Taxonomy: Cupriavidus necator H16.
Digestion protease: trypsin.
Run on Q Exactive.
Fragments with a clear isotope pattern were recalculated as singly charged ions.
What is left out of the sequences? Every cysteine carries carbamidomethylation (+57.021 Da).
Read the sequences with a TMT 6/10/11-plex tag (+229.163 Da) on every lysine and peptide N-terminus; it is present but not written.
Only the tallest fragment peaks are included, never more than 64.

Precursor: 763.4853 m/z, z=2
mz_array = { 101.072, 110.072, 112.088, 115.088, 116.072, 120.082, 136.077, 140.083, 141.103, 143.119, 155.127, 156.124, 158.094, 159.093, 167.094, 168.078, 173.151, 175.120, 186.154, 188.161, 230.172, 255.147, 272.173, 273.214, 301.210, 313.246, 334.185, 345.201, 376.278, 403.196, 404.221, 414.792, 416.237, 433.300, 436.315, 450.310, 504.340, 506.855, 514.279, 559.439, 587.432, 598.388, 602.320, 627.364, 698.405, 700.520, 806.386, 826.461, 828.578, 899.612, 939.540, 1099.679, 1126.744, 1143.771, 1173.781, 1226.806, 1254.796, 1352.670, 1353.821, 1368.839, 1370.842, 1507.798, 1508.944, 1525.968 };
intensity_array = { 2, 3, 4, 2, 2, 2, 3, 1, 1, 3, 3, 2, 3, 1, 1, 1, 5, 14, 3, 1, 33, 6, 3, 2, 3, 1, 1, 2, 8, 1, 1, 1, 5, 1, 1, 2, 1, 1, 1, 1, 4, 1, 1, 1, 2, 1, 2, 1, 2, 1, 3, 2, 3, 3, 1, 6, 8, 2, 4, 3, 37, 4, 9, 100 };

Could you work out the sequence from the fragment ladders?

A neutral mass of 1524.956 Da follows from the precursor at m/z 763.4853 with charge 2+.

y series | from C-terminus | start H2O + H+ (19.018):
y1 175.120: +156.102 = R
y2 272.173: +97.053 = P
y ion 514.279: +242.106 = a gap consistent with N + Q
y ion 627.364: +113.085 = L/I
y ion 698.405: +71.041 = A
y ion 826.461: +128.056 = Q
y ion 939.540: +113.079 = L/I
From the final y ion to the whole peptide (MH+): 586.42 = K(+229.16) with the terminal +229.16

b series | from N-terminus | start H+ (1.007):
b1 587.432: +586.425 = K(+229.16) with the terminal +229.16
b2 700.520: +113.088 = L/I
b3 828.578: +128.058 = Q
b4 899.612: +71.034 = A
b ion 1126.744: +227.132 = a gap consistent with A + R, or L/I + N, or Q + V
b ion 1254.796: +128.052 = Q
From the end of the b ladder to the whole peptide (MH+, less water): 253.16 = a gap consistent with P + R

From b 1126.744, y 514.279 and the neutral mass: 114.05 = tentatively N, or G + G

That gives KLQAL[gap 114.05]QPR; these steps do not settle the rest. L stands for leucine or isoleucine, which have the same mass.

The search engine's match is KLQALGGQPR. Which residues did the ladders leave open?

114.05: GG, 114.043 by calculation
Peptide mass: 1524.951 Da (calculated).

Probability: 99%
Ions assigned:
ion	m/z
y1	175.120
y2	272.173
y5	514.279
y6	627.364
y7	698.405
y8	826.461
y9	939.540
b1	587.432
b2	700.520
b3	828.578
b4	899.612
b5^2	506.855
b7	1126.744
b8	1254.796
y1-17	158.094
y2-17	255.147
a1	559.439
a8	1226.806
p	1525.968
immonium Q	101.072
immonium R-17	112.088
cleaved tag	230.172